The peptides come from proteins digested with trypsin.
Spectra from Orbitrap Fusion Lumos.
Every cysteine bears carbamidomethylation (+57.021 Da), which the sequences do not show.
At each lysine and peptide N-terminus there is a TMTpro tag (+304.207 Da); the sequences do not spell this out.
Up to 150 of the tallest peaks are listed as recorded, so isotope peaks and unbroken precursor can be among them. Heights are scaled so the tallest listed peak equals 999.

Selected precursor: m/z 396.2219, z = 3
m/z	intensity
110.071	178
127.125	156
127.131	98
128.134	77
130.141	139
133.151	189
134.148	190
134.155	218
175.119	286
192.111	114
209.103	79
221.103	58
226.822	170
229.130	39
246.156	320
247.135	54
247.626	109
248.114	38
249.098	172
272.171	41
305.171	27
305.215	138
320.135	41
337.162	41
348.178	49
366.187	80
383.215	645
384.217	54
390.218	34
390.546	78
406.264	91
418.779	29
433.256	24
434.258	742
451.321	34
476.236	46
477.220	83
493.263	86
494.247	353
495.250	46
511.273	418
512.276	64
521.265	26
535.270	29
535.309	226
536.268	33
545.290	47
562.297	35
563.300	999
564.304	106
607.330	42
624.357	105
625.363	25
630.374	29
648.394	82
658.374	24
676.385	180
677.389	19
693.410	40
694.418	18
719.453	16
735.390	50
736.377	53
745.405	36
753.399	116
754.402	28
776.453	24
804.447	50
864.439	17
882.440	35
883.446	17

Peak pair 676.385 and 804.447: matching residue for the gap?
Gap: 128.062 | Match: glutamine (Q) | Residue mass: 128.059

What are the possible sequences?
EELQHAR
Match confidence: firm

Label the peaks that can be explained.
y1 +R 175.12, y2 +A 246.16, y3 +H 383.22, y3 2+ 192.11, y4 +Q 511.27, y5 +L 624.36, y6 +E 753.40, b1 +E 434.26, b2 +E 563.30, b3 +L 676.39, b4 +Q 804.45, y2-NH3 229.13, y3-NH3 366.19, y4-H2O 493.26, y4-NH3 494.25, y4-NH3 2+ 247.63, y5-NH3 607.33, y6-H2O 735.39, y6-NH3 736.38, b2-H2O 545.29, b3-H2O 658.37, a1 406.26, a2 535.31, a3 648.39, precursor-H2O 3+ 390.22, precursor-NH3 3+ 390.55, HA internal 209.10, QHA internal 337.16, imm(H) 110.07, whole tag 305.22, reporter 127.13, reporter 127.13, reporter 128.13, reporter 130.14, reporter 133.15, reporter 134.15, reporter 134.16, y3 isotope 384.22, y4-NH3 isotope 495.25, y4 isotope 512.28, b2 isotope 564.30, y5 isotope 625.36, b3 isotope 677.39, y6 isotope 754.40

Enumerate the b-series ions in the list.
b1, b2, b3 and b4.

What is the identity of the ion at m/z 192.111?
It is y3 2+ at m/z 192.111: the last 3 residues (HAR), charge 2+.

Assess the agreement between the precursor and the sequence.
By calculation the m/z is 396.2215, which means an error of +1.0 ppm.